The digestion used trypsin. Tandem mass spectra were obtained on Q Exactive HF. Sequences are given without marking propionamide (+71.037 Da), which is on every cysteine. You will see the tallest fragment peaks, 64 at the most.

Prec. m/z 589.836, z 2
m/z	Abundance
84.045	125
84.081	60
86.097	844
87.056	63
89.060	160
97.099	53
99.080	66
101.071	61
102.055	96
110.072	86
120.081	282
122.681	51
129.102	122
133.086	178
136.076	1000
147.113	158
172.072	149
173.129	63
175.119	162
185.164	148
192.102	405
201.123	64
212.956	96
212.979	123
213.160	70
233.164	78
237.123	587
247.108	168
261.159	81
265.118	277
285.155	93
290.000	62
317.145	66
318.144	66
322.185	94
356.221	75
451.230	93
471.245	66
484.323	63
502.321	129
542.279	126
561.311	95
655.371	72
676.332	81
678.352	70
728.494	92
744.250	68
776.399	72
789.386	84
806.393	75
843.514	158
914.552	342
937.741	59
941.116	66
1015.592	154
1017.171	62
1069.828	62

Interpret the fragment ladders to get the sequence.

Precursor m/z 589.836 at 2+ works out to 1177.657 Da neutral mass.

y series, C-terminal end first, starting from the mass of water plus a proton (19.018):
y1 147.113: +128.095 = K
y 502.321: +355.208 = unidentified residues
y 728.494: +226.173 = a mass that would fit L/I + L/I
y 843.514: +115.020 = D
y 914.552: +71.038 = A
y 1015.592: +101.040 = T
From the last y ion up to MH+: 163.07 = Y

We read the b series from the N-terminus, starting from a proton (1.007):
b2 265.118: +264.111 = a gap consistent with T + Y
b 806.393: +541.275 = unidentified residues
From the last b ion up to MH+ less water: 354.26 = unidentified residues

b 806.393 plus y 502.321 differs from the neutral mass plus two protons by 129.04 = E
b 806.393 plus y 147.113 differs from the neutral mass plus two protons by 226.17 = a mass that would fit L/I + L/I

What the steps support is YTAD(226.173 Da)E(226.17 Da)K; they leave the rest open.

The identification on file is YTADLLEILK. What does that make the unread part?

226.173: LL, 226.168 by calculation
226.17: IL, 226.168 by calculation
The peptide's calculated mass is 1177.659 Da.

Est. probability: 99%
Annotated peaks:
immonium Y	136.076
immonium L/I	86.097
a(2)	237.123
y(8)	914.552
b(2)	265.118
b(2)-H2O	247.108
y(7)	843.514
y(1)	147.113
y(9)	1015.592
y(4)	502.321
immonium E-H2O	84.045
y(1)-H2O	129.102
immonium E	102.055
y(6)	728.494
b(7)	806.393
internal DLLE	471.245
b(3)-H2O	318.144
immonium K-NH3	84.081